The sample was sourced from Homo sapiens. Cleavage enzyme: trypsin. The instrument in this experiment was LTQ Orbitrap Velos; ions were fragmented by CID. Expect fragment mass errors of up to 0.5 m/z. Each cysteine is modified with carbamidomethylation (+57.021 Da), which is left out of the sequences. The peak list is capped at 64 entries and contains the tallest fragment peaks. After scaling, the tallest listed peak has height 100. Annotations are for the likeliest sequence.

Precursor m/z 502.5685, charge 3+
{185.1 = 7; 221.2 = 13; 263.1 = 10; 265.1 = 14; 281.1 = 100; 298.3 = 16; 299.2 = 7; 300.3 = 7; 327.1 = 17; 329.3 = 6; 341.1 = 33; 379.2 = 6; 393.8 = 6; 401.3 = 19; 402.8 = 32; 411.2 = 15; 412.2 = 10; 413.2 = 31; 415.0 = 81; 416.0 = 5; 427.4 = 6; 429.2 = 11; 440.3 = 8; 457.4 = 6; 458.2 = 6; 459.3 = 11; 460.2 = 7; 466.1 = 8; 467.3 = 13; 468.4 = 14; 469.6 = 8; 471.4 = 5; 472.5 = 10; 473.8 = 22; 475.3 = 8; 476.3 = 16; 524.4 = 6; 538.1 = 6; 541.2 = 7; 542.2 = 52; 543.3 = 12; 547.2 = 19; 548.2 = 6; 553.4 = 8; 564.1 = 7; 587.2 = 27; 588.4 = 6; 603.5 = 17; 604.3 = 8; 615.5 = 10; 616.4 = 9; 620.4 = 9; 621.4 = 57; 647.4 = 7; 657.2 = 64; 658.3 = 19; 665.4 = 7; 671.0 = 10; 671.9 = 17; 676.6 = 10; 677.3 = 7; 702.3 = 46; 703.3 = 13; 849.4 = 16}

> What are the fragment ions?
185.1	y1 +R[+10.0083]
298.3	y2 +L
413.2	y3 +D
542.2	y4 +E
657.2	y5 +D
329.3	y5^2
402.8	y6^2 +F
553.4	y9^2 +GED
401.3	b3 +K[+8.0142]YT
587.2	b5 +GE
702.3	b6 +D
849.4	b7 +F
547.2	b9^2 +DE
440.3	b4-H2O
473.8	b8-H2O^2
543.3	y4 isotope
588.4	b5 isotope
658.3	y5 isotope
703.3	b6 isotope

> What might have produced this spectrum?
{"K[+8.0142]YTGEDFDEDLR[+10.0083]": "99%"}

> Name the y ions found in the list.
y1, y2, y3, y4, y5, y6 and y9.